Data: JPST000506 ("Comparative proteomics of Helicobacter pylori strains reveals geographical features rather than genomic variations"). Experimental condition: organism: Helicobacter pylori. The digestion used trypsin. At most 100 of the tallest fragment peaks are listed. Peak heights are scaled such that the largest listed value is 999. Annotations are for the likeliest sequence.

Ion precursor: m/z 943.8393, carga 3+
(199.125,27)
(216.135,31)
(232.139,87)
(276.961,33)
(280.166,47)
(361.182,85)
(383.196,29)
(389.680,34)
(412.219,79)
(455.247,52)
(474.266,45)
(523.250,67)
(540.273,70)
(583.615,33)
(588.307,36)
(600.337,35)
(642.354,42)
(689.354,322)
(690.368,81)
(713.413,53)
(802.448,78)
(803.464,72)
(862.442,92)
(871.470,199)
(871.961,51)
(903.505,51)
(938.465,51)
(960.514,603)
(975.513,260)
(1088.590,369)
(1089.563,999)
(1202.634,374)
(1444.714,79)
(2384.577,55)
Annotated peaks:
232.139 y2
361.182 y3
474.266 y4
588.307 y5
689.354 y6
802.448 y7
903.505 y8
960.514 y9
1089.563 y10
1202.634 y11
1444.714 y13
871.470 y16^2
600.337 b6
862.442 b8
975.513 b9
1088.590 b10
216.135 int(SK)
412.219 int(PSLN)
540.273 int(PSLNQ)
Assignment: DAVSKVDFILPSLNQLEGTITNIEGR
Reliability: very high, 99%
Mods: none; Molecular formula: C124H205N33O42; Calculated monoisotopic mass: 2828.4920 Da; Matched intensity: 84%; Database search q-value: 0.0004; Observed mass: 2828.496 Da